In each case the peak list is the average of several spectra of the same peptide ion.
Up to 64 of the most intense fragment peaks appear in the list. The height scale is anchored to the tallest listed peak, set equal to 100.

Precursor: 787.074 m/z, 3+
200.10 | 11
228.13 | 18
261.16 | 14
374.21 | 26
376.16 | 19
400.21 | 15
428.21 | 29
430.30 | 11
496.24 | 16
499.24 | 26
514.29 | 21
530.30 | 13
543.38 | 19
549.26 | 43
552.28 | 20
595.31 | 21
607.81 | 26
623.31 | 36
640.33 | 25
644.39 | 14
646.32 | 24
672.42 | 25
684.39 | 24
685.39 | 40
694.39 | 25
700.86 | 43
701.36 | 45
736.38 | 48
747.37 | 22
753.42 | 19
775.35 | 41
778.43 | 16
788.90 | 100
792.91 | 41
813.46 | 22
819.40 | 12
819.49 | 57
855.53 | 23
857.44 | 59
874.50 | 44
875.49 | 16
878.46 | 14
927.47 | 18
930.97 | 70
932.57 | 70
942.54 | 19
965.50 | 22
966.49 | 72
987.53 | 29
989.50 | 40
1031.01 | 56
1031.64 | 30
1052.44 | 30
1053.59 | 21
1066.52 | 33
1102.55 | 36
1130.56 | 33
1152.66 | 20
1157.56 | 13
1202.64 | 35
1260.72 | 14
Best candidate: VGAAEAFEIAGIQHGFFELQPK (prob. 0.99)
Mods: none
Elemental formula: C110H163N27O31
Calculated mass: 2358.2008 Da
Explained intensity: 39%
Bonds covered: 11 of 21
Residues the ladder does not order: G2-A3, G11-Q13, G15-K22
Explained peaks: 200.10 = internal-GAA; 228.13 = b3; 400.21 = a5; 428.21 = b5; 499.24 = b6; 646.32 = b7; 700.86 = y12 2+; 701.36 = y12 2+ iso1; 736.38 = y13 2+; 775.35 = b8; 792.91 = y14 2+; 857.44 = y15 2+; 930.97 = y16 2+; 965.50 = y8; 966.49 = y17 2+; 1031.01 = y18 2+; 1066.52 = y19 2+; 1102.55 = y9; 1130.56 = y21 2+

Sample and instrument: Source organism: Zea mays. Note that fragmentation was by CID.